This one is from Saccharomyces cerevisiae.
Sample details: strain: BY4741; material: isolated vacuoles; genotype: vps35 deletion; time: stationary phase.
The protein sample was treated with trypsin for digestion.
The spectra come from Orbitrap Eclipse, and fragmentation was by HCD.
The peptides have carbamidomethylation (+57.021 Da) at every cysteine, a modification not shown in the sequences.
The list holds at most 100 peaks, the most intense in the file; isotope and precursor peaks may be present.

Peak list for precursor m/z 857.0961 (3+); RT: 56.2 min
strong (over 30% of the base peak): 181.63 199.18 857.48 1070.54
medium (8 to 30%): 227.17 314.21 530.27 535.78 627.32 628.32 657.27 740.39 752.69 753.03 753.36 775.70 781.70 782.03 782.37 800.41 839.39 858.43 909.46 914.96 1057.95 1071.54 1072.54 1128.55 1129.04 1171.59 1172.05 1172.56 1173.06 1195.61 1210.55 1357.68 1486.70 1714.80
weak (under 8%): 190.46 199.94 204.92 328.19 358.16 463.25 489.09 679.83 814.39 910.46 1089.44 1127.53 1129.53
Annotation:
y10: 1070.54
y10++: 535.78
y11 +T: 1171.59
y12 +W: 1357.68
y13 +E: 1486.70
y14++ +L: 800.41
y15 +D: 1714.80
y20++: 1128.55
y20+++: 752.69
y21++ +S: 1172.05
y21+++: 781.70
b2 +LL: 227.17
b3 +S: 314.21
a2: 199.18
int PDDTLD: 657.27
y20+++ isotope: 753.03
y21+++ isotope: 782.03
y21+++ 2nd isotope: 782.37
y10 isotope: 1071.54
y10 2nd isotope: 1072.54
ID: LLSPDDTLDLEWTPHSEVSSSLK [90%]
Mods: none
Elemental formula: C113H177N27O41
Mass error: +2.7 ppm
Intensity explained: 44%
Protein: Tafazzin (TAZ1, Q06510)
Protein's organism: Saccharomyces cerevisiae